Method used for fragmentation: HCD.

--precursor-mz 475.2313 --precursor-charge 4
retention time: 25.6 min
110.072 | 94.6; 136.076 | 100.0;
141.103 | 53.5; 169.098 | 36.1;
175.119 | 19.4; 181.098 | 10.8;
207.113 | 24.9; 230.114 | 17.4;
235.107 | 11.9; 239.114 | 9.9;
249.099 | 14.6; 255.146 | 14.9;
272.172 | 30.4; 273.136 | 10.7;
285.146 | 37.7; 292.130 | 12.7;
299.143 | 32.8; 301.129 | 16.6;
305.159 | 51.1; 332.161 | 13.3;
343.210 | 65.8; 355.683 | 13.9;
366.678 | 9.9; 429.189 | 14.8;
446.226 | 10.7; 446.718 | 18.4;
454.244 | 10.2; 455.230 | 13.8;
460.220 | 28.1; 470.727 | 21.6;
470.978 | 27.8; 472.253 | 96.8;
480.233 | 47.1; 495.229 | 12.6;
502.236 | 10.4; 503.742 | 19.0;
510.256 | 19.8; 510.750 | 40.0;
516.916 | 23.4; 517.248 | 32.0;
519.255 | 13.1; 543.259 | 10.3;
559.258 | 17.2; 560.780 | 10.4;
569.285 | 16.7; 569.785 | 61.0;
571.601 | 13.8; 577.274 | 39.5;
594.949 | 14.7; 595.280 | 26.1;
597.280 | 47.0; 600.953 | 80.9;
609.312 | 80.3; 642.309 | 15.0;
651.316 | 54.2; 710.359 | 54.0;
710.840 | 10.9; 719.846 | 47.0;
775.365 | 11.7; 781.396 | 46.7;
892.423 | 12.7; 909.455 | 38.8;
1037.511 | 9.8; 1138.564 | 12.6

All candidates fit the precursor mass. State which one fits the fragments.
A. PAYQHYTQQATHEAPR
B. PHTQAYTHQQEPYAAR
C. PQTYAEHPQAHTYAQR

Answer: A (PAYQHYTQQATHEAPR). Matched b and y ions per candidate: 27 for A, 2 for B and 2 for C.

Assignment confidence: confident
Fragment assignments: [(136.076, "imm(Y)"), (472.253, "y4"), (110.072, "imm(H)"), (600.953, "y15³⁺"), (609.312, "y5"), (343.210, "y3"), (569.785, "y10²⁺"), (651.316, "y11²⁺"), (710.359, "y6"), (141.103, "a2"), (305.159, "y5²⁺"), (480.233, "y12³⁺"), (597.280, "b5"), (719.846, "y12²⁺"), (781.396, "y7"), (510.750, "y9-NH3²⁺"), (577.274, "y14³⁺"), (909.455, "y8"), (169.098, "b2"), (299.143, "b5²⁺"), (272.172, "y2"), (460.220, "b4"), (470.978, "precursor-NH3⁴⁺"), (207.113, "int. AY-CO"), (470.727, "precursor-H2O⁴⁺"), (510.256, "y9-H2O²⁺"), (175.119, "y1"), (446.718, "y8-NH3²⁺"), (230.114, "int. TQ"), (559.258, "b9²⁺"), (569.285, "a5"), (301.129, "int. HY"), (642.309, "y11-H2O²⁺"), (255.146, "y2-NH3"), (429.189, "int. YQH"), (355.683, "y6²⁺"), (455.230, "y8²⁺"), (332.161, "b3"), (519.255, "y9²⁺"), (292.130, "int. YQ"), (892.423, "y8-NH3"), (1138.564, "y10"), (495.229, "b8²⁺"), (235.107, "int. AY"), (775.365, "y13-NH3²⁺"), (710.840, "y12-H2O²⁺"), (446.226, "y8-H2O²⁺"), (273.136, "int. HY-CO"), (560.780, "y10-H2O²⁺"), (454.244, "y4-H2O"), (239.114, "int. TH"), (1037.511, "y9")]